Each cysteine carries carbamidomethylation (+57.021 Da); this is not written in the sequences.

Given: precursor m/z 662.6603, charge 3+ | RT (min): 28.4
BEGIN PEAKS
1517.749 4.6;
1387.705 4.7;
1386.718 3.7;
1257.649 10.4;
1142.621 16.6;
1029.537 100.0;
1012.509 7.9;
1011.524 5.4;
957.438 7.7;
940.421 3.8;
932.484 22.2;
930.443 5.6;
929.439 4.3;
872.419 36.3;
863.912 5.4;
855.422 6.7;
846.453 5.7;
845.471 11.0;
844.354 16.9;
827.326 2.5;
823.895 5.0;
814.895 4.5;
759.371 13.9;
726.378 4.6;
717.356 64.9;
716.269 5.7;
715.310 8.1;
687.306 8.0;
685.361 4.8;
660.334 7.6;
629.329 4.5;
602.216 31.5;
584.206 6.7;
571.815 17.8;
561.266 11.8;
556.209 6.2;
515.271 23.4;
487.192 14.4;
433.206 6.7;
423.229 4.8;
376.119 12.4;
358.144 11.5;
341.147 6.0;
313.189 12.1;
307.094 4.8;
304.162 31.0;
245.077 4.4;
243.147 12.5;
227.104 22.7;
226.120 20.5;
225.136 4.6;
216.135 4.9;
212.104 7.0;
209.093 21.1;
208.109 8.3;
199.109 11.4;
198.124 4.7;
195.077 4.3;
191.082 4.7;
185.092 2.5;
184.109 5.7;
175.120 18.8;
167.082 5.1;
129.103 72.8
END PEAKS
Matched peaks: y1+ +R at 175.120 | y2+ +E at 304.162 | y3+ +E at 433.206 | y4+ +Q at 561.266 | y5+ +V at 660.334 | y6+ +G at 717.356 | y7++ +K at 423.229 | y8+ +S at 932.484 | y9+ +P at 1029.537 | y9++ at 515.271 | y10+ +L at 1142.621 | y10++ at 571.815 | y11+ +D at 1257.649 | y11++ at 629.329 | y13++ +ME at 759.371 | y14++ +E at 823.895 | y15++ +P at 872.419 | y16++ +N at 929.439 | b2+ +KN at 243.147 | b7+ at 844.354 | b8+ +L at 957.438 | y9-H2O+ at 1011.524 | y9-NH3+ at 1012.509 | y15-NH3++ at 863.912 | b2-H2O+ at 225.136 | b2-NH3+ at 226.120 | b7-NH3+ at 827.326 | b8-NH3+ at 940.421 | internal-PS-H2O at 167.082 | internal-NP-CO at 184.109 | internal-PS at 185.092 | internal-SK-H2O at 198.124 | internal-PE-CO at 199.109 | internal-PE-H2O at 209.093 | internal-NP at 212.104 | internal-SK at 216.135 | internal-PE at 227.104 | internal-ED at 245.077 | internal-PSK at 313.189 | internal-NPE at 341.147 | internal-PEM at 358.144 | internal-MED at 376.119 | internal-PEMED at 602.216
Interpretation: KNPEMEDLPSKGVQEER, 0.99
Modifications: none; Formula: C82H136N24O31S; Mass error: +3.4 ppm; Share of listed intensity explained: 77%; Source protein: Nuclear valosin-containing protein-like (NVL, O15381); Residues: 499-515; Species: Homo sapiens

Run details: The sample was sourced from Homo sapiens. enzyme=trypsin. The technique used to fragment the peptides was HCD.